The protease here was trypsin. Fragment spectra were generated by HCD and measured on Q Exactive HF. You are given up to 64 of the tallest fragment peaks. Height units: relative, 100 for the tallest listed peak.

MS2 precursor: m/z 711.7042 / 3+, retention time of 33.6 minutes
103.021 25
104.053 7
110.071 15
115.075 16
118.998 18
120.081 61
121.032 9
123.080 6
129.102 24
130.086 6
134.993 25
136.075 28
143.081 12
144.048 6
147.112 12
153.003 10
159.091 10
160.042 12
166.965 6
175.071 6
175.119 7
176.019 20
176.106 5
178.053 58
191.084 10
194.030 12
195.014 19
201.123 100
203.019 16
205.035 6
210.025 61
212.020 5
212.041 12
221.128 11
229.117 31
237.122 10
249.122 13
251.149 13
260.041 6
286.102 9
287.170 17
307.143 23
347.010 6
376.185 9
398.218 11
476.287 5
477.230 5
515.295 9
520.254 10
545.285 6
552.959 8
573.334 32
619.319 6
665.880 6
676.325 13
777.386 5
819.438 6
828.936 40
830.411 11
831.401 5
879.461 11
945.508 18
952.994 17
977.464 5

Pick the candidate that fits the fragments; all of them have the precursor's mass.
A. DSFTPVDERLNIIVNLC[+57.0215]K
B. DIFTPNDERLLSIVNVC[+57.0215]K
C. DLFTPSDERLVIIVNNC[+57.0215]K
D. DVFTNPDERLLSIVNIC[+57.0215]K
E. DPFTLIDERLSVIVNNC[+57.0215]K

Answer: B, DIFTPNDERLLSIVNVC[+57.0215]K. Ion matches (b and y): 2 for A, 12 for B, 8 for C, 2 for D and 2 for E.

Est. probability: 0.99
Ion assignments: 120.081: imm F; 129.102: y1-H2O; 130.086: y1-NH3; 147.112: y1; 201.123: a2; 229.117: b2; 307.143: y2; 376.185: b3; 477.230: b4; 520.254: y4; 619.319: y5; 665.880: y11++; 819.438: y7; 828.936: y14++; 879.461: y15++; 952.994: y16++